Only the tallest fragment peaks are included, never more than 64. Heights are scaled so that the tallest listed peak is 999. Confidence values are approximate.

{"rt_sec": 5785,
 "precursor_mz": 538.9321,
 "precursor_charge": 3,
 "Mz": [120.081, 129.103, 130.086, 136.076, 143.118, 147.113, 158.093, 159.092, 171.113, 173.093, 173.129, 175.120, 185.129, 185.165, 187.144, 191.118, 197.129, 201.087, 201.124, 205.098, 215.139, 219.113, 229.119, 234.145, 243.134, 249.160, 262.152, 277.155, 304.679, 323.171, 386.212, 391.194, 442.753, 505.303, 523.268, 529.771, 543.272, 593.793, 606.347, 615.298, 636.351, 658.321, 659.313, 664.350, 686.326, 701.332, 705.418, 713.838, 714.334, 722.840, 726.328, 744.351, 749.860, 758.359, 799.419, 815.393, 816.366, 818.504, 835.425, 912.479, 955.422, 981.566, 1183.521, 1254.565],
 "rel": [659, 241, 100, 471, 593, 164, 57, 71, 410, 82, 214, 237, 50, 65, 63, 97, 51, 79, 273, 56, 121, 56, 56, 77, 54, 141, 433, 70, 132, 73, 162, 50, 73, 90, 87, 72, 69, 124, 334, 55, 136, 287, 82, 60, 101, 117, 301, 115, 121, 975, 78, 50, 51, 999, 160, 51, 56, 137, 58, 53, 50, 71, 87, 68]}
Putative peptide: VAEETIRDYFESR
Confidence in the match: 99%
PTMs: none
Molecular formula: C70H107N19O25
Cleavages seen: 9 of 12
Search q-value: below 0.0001
Organism: Mus musculus
Measured neutral mass: 1613.774 Da
Peak annotations: 758.359 (y12^2); 722.840 (y11^2); 120.081 (Imm-F); 143.118 (a2); 136.076 (Imm-Y); 262.152 (y2); 171.113 (b2); 658.321 (y10^2); 175.120 (y1); 593.793 (y9^2); 215.139 (TI internal); 714.334 (y11-NH3^2); 701.332 (y5); 713.838 (y11-H2O^2); 173.093 (AE-CO internal); 201.087 (AE internal); 543.272 (y8^2); 187.144 (TI-CO internal); 158.093 (y1-NH3); 197.129 (TI-H2O internal); 391.194 (y3); 955.422 (y7-NH3)
Another precursor seems to contribute: HKDAAIYLVTSLASK, 3+, precursor 539.64. Ions: 147.113 (y1); 234.145 (y2); 505.303 (y5); 606.347 (y6); 636.351 (b6); 705.418 (y7); 818.504 (y8); 981.566 (y9)

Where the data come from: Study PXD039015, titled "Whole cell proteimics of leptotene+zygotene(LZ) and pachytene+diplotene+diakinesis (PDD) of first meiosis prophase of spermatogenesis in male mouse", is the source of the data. Origin (species): Mus musculus. The protease here was trypsin. Mass spectrometer: Q Exactive Plus. Fragmentation method: HCD.